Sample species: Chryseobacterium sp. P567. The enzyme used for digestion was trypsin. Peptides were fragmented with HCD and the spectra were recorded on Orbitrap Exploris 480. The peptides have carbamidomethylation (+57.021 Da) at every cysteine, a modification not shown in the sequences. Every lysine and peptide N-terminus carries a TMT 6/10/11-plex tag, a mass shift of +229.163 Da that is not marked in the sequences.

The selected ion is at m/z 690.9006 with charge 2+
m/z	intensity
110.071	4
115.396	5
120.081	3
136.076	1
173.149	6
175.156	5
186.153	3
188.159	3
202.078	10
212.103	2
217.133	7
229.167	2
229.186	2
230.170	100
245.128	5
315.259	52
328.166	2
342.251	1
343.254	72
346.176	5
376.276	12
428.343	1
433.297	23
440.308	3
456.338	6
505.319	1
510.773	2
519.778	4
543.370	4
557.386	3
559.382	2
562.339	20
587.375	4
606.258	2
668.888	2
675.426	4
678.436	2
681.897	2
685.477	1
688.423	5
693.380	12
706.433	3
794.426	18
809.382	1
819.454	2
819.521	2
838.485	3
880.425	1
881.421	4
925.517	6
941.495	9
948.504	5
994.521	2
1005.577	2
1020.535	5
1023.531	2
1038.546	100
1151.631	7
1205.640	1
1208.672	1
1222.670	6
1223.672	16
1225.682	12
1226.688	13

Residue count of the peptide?
It contains 8 residues.

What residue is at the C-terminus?
That is lysine (K).

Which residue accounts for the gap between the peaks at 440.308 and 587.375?
The interval measures 147.067 and matches phenylalanine (F), residue mass 147.068.

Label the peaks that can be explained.
376.276 is y1 +K; 433.297 is y2 +G; 562.339 is y3 +E; 693.380 is y4 +M; 794.426 is y5 +T; 941.495 is y6 +F; 1038.546 is y7 +P; 519.778 is y7²⁺; 343.254 is b1 +L; 440.308 is b2 +P; 587.375 is b3 +F; 688.423 is b4 +T; 948.504 is b6 +ME; 1020.535 is y7-H2O; 510.773 is y7-H2O²⁺; 315.259 is a1; 559.382 is a3; 681.897 is precursor-H2O²⁺; 217.133 is int. PF-CO; 245.128 is int. PF; 328.166 is int. PFT-H2O; 346.176 is int. PFT; 606.258 is int. PFTME; 120.081 is imm(F); 230.170 is cleaved tag

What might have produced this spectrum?
1. LPFTMEGK 0.99

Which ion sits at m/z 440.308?
m/z 440.308 = b2; the first 2 residues (LP), charge 1+.

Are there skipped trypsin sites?
Missed cleavages: none.

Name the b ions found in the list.
b1, b2, b3, b4 and b6.

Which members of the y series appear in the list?
y1, y2, y3, y4, y5, y6 and y7.